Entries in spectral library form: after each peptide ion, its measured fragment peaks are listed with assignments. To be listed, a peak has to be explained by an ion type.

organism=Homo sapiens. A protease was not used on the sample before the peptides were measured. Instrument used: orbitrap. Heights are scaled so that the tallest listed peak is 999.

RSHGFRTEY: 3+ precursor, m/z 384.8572
84.044 128 Imm-E-H2O
102.056 105 Imm-E
110.072 560 Imm-H
112.087 87 Imm-R-NH3
120.081 190 Imm-F
136.076 999 Imm-Y
182.082 370 y1
191.104 237 b3^2+
219.614 31 b4^2+
244.141 162 b2
293.114 36 y2-H2O
353.204 779 a3
362.687 37 b6-NH3^2+
381.199 82 b3
438.223 73 b4
568.272 113 y4
715.337 129 y5
772.362 611 y6
943.486 191 a8
971.479 148 b8
1152.554 355 prec
Est. probability: 0.99

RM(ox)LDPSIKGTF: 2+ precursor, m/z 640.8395
120.082 119 Imm-F
166.087 198 y1
267.136 77 y2
306.147 124 y3-H2O
434.242 117 y4-H2O
452.251 514 y4
468.258 949 b4-CH4SO
483.293 81 PSIKG internal
532.255 999 b4
584.342 83 PSIKGT internal
652.342 174 b6-CH4SO
698.328 164 b6-H2O
716.342 422 b6
749.420 341 y7
765.425 559 b7-CH4SO
801.429 487 a7
829.423 868 b7
893.521 272 b8-CH4SO
957.518 84 b8
996.535 97 b9-H2O
1014.552 142 b9
1051.594 146 b10-CH4SO
1097.578 107 b10-H2O
1115.592 95 b10
1280.669 631 prec
Est. probability: 0.99

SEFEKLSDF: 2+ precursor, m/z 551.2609
84.045 95 Imm-E-H2O
84.082 360 Imm-K-NH3
86.097 562 Imm-L/I
88.040 45 Imm-D
102.056 92 Imm-E
120.081 906 Imm-F
166.087 385 y1
189.087 999 a2
203.066 54 SD internal
217.082 670 b2
249.124 85 EF-CO internal
277.118 101 EF internal
281.113 114 y2
371.231 53 EKL internal
405.212 97 FEK internal
444.248 74 KLSD internal
518.299 261 FEKL internal
609.324 235 y5
720.354 249 y6-H2O
738.369 171 y6
885.434 372 y7
Est. probability: 0.99

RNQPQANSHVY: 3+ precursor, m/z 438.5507
101.071 75 Imm-Q
110.072 225 Imm-H
136.076 54 Imm-Y
271.152 261 b2
324.166 59 SHV internal
339.142 104 NSH internal
371.216 356 a3
382.184 286 b3-NH3
399.210 999 b3
410.178 171 ANSH internal
418.209 77 y3
496.263 72 b4
619.284 113 y5
624.323 101 b5
690.321 168 y6
801.354 77 y7-NH3
1313.638 252 prec
Est. probability: 0.99